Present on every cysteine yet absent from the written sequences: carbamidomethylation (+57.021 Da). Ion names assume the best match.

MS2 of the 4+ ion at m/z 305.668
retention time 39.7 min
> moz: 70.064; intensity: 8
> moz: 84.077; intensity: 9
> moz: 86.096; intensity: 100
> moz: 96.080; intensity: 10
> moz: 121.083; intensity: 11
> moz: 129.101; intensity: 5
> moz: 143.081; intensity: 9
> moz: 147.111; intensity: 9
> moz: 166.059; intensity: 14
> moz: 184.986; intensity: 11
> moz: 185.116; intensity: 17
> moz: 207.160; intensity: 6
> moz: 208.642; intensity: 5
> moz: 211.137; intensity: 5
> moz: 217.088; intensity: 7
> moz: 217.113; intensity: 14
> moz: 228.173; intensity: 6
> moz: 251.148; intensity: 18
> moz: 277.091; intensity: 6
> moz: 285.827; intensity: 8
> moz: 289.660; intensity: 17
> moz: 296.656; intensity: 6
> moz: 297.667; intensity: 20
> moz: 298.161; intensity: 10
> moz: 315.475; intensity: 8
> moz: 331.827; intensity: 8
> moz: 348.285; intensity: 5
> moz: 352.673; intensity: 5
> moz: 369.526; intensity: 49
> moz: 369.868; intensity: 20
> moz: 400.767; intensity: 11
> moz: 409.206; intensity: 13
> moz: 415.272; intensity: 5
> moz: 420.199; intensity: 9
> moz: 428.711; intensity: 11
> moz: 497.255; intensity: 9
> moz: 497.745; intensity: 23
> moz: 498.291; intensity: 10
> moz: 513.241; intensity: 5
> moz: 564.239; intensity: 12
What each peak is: 86.096: immonium L/I | 369.526: y9+++ | 297.667: y5++ | 251.148: IH internal | 409.206: y3 | 428.711: y7++ | 147.111: y1 | 420.199: y7-NH3++ | 331.827: y8+++ | 129.101: y1-H2O | 513.241: IHFD internal
Match: LIHFDGKFDK
Posterior probability: 99%
Calculated monoisotopic mass: 1218.6397 Da
Explained intensity: 46%
Bond coverage: 6 of 9
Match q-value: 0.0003
Protein match: Protein disulfide-isomerase (L484_007658, W9RV77)
Protein positions: 284-293
Order taken from the database: F4-D5, G6-K7, F8-D9

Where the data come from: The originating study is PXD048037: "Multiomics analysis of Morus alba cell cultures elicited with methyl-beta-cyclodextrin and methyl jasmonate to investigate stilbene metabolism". Origin (species): Morus alba. Sample details: material: suspension culture cells; extract: total protein, phenol extraction, tryptic digest. Proteins were proteolysed with trypsin. These are CID spectra acquired on 6550 iFunnel Q-TOF LC/MS.